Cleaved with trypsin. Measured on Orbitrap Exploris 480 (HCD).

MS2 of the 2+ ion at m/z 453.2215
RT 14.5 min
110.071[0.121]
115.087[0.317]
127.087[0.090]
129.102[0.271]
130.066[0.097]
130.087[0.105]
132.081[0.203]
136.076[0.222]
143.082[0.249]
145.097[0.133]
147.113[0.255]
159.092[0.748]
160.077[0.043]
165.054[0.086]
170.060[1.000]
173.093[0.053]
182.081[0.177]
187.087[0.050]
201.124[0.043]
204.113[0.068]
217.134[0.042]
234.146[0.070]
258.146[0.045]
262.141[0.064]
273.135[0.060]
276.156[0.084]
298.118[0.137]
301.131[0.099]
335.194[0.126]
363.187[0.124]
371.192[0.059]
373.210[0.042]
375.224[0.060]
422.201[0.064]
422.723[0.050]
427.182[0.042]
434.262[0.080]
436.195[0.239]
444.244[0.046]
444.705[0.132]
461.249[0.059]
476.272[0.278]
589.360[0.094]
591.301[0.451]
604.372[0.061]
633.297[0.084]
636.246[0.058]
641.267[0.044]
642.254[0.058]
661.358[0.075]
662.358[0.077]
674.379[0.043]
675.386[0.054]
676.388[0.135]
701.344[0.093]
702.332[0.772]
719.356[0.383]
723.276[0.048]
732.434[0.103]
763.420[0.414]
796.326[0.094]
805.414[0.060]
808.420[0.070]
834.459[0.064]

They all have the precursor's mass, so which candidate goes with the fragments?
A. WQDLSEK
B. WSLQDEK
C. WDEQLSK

Choose A, WQDLSEK.

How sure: almost certain, 99%
Peaks accounted for: y6-NH3 at 702.332; W immonium at 159.092; y5 at 591.301; y6 at 719.356; y4 at 476.272; y1-H2O at 129.102; y1 at 147.113; b2-NH3 at 298.118; prec-NH3^2 at 444.705; y3 at 363.187; y1-NH3 at 130.087; y6-H2O at 701.344; y2 at 276.156; y2-H2O at 258.146
Probably mixed in: AASSLTIDK [z=2] - b2 at 143.082; y2 at 262.141; y3 at 375.224; y5 at 589.360; y6 at 676.388; y7 at 763.420; y8 at 834.459